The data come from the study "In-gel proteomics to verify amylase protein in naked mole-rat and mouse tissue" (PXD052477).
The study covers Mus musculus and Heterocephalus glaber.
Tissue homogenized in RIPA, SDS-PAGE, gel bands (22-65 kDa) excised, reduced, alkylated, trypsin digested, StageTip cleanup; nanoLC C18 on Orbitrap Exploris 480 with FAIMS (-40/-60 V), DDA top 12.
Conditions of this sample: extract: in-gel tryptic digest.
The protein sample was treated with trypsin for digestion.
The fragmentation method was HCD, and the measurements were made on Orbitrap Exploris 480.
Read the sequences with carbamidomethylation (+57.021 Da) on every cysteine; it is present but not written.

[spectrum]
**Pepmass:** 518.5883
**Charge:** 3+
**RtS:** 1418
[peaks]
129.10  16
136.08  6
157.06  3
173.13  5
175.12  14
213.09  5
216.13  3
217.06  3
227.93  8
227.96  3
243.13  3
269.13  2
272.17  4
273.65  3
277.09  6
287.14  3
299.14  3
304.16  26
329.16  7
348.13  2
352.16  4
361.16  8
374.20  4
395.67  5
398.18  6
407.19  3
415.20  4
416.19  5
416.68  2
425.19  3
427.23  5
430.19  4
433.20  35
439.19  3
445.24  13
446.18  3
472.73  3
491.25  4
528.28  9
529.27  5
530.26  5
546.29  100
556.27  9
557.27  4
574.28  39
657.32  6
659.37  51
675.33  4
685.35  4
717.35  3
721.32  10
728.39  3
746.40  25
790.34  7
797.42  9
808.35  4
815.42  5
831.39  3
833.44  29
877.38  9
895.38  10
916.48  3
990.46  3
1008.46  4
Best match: KSGTAEM(+15.99)SSILEER
Estimated confidence: high, 99%
Could also be: none in contention
Modifications: oxidation on M7
Elemental formula: C62H108N18O26S
Calculated mass: 1552.7403 Da
Matched intensity: 79%
Protein match: ATP synthase subunit alpha (Atp5a1, G5BL81)
Residues: 45-58
Species: Heterocephalus glaber
Neutral mass: 1552.743 Da
Specificity: one end was not made by the enzyme
Peak annotations:
175.12	y1+
216.13	b2+
243.13	internal LE
273.65	y4++
277.09	internal EM(+15.99)
287.14	y2-NH3+
304.16	y2+
348.13	internal AEM(+15.99)
352.16	b7-H2O++
361.16	b7++
374.20	b4+
395.67	b8-H2O++
415.20	y3-H2O+
427.23	b5-H2O+
433.20	y3+
439.19	b9-H2O++
445.24	b5+
528.28	y4-H2O+
529.27	y4-NH3+
546.29	y4+
556.27	b6-H2O+
574.28	b6+
657.32	b7-CH4SO+
659.37	y5+
721.32	b7+
728.39	y6-H2O+
746.40	y6+
790.34	b8-H2O+
808.35	b8+
815.42	y7-H2O+
833.44	y7+
877.38	b9-H2O+
895.38	b9+
916.48	y8-CH4SO+
990.46	b10-H2O+
1008.46	b10+